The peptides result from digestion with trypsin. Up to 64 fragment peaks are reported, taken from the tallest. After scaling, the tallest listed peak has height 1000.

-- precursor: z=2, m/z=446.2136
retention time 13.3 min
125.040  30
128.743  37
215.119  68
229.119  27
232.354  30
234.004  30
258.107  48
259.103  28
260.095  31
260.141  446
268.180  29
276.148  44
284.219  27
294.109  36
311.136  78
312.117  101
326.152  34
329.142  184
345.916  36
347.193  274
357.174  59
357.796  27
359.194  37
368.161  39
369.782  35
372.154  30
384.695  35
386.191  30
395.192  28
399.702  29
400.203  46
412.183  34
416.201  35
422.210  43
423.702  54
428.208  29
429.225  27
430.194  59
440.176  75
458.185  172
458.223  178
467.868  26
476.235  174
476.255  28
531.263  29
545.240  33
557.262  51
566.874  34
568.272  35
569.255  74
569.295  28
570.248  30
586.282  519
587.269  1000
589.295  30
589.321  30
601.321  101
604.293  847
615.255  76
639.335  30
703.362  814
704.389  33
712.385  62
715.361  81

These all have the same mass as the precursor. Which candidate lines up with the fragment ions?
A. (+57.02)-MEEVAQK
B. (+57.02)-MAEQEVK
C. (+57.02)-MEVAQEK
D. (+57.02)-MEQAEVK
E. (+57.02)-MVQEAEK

E, which is (+57.02)-MVQEAEK.

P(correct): 0.90
Interpreted peaks: 258.107 is QE internal | 260.141 is a_2 | 347.193 is y_3 | 357.174 is VQE internal | 416.201 is b_3 | 458.185 is QEAE internal | 458.223 is y_4-18 | 476.235 is y_4 | 545.240 is b_4 | 586.282 is y_5-18 | 587.269 is y_5-17 | 604.293 is y_5 | 703.362 is y_6